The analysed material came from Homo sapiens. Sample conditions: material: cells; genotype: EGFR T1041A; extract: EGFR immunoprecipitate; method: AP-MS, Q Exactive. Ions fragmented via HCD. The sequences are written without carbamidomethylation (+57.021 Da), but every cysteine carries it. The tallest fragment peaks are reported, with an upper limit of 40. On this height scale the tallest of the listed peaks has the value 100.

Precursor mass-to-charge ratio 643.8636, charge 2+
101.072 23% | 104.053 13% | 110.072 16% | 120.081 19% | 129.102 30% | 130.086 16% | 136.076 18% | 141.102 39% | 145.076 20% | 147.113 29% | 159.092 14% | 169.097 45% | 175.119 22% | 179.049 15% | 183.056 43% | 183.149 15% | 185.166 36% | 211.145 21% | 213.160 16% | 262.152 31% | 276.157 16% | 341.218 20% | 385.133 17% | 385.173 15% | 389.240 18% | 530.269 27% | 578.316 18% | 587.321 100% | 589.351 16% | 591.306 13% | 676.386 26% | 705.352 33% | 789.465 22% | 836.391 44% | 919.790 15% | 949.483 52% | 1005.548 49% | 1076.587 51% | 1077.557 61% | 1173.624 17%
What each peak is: y1 = 147.113, y2 = 276.157, y3 = 389.240, y5 = 589.351, y6 = 676.386, y7 = 789.465, y9 = 1005.548, y10 = 1076.587, y11 = 1173.624, y11++ = 587.321, b2 = 211.145, y1-H2O = 129.102, y1-NH3 = 130.086, y11-H2O++ = 578.316, a2 = 183.149, internal-PASE = 385.173
Sequence: IPASEISSILEK - near certain
Modifications: none; Chemical formula: C57H99N13O20; Theoretical neutral mass: 1285.7129 Da; Precursor mass error: -0.2 ppm; Backbone bonds with an ion: 9 of 11; Source protein: Epidermal growth factor receptor (EGFR, P00533); Residues: 918-929